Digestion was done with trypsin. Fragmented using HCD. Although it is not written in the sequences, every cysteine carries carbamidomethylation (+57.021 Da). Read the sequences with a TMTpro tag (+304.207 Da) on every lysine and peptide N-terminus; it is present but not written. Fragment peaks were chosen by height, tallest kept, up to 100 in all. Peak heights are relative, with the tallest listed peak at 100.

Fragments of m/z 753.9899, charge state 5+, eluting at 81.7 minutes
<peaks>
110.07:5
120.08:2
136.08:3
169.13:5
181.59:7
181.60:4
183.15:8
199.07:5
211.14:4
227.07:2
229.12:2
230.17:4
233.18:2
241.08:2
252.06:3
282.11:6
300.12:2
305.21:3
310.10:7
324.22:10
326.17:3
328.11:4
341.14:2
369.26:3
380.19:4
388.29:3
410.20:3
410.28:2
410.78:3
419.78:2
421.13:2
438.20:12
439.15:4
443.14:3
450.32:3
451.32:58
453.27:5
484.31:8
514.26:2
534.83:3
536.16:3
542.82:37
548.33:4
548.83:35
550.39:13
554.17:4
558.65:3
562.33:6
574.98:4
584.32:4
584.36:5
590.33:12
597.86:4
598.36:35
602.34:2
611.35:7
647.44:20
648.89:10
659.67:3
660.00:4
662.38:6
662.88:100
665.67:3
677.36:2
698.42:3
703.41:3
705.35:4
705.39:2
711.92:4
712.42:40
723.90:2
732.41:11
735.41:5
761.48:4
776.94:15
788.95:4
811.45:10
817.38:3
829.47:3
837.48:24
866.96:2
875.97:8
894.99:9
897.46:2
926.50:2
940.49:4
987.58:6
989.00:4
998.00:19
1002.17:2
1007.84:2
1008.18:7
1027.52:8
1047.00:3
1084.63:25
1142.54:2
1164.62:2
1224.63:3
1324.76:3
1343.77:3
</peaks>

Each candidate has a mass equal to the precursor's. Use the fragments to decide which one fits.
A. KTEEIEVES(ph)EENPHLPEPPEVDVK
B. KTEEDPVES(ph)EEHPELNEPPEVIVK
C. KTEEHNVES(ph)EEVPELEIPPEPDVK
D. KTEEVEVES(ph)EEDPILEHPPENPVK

Pick D, KTEEVEVES(ph)EEDPILEHPPENPVK. Count of matched b and y ions: 6 for A, 7 for B, 7 for C and 24 for D.

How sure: firm, 99%
Fragment matches: 662.88 is b(6)²⁺, 451.32 is y(1), 712.42 is b(7)²⁺, 542.82 is y(7)²⁺, 548.83 is b(4)²⁺, 598.36 is b(5)²⁺, 1084.63 is y(7), 837.48 is y(12)²⁺, 647.44 is y(3), 998.00 is b(12)-H3PO4²⁺, 776.94 is b(8)²⁺, 550.39 is y(2), 438.20 is int(PPEN), 590.33 is int(PILEH), 732.41 is y(10)²⁺, 811.45 is b(9)-H3PO4²⁺, 324.22 is y(3)²⁺, 894.99 is y(13)²⁺, 875.97 is b(10)-H3PO4²⁺, 484.31 is b(3)²⁺, 183.15 is int(PI-CO), 611.35 is y(8)²⁺, 987.58 is y(6), 110.07 is imm H, 453.27 is int(PILE), 211.14 is int(PI), 788.95 is y(11)²⁺, 761.48 is y(4), 380.19 is int(LEH), 940.49 is b(11)-H3PO4²⁺, 305.21 is intact tag, 369.26 is b(1)²⁺, 703.41 is b(7)-H2O²⁺, 410.78 is b(2)-H2O²⁺, 1047.00 is b(12)²⁺, 1324.76 is b(6), 558.65 is y(12)³⁺, 326.17 is int(DPI), 341.14 is int(PEN), 723.90 is y(10)-NH3²⁺, 602.34 is y(8)-H2O²⁺, 229.12 is int(EV), 419.78 is b(2)²⁺